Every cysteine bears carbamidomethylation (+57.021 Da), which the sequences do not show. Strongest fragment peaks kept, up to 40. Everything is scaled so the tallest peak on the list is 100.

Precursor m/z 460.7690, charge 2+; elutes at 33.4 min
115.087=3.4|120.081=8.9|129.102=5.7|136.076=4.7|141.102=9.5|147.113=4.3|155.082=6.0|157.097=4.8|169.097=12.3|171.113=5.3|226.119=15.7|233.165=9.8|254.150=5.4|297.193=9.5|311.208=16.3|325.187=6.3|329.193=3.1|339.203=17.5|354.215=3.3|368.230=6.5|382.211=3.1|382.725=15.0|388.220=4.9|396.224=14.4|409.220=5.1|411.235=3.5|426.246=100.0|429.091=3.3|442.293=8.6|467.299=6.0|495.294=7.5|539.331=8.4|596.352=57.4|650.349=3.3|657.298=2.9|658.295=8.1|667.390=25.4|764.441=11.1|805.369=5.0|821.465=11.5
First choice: VGPAGLPGPR
Chance of being right: 99%
Mods: none; Chemical formula: C41H69N13O11; Neutral mass: 919.523 Da; Residues whose order the peaks leave open: G8-R10
Ions assigned:
| m/z | ion |
|---|---|
| 329.193 | y3 |
| 426.246 | y4 |
| 539.331 | y5 |
| 596.352 | y6 |
| 667.390 | y7 |
| 764.441 | y8 |
| 382.725 | y8++ |
| 821.465 | y9 |
| 411.235 | y9++ |
| 157.097 | b2 |
| 254.150 | b3 |
| 325.187 | b4 |
| 382.211 | b5 |
| 495.294 | b6 |
| 409.220 | y4-NH3 |
| 129.102 | a2 |
| 297.193 | a4 |
| 354.215 | a5 |
| 467.299 | a6 |
| 141.102 | int PA-CO |
| 155.082 | int GP |
| 169.097 | int PA |
| 171.113 | int GL |
| 226.119 | int GPA |
| 339.203 | int PAGL |

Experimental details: The sample comes from Homo sapiens. Fragmentation by HCD.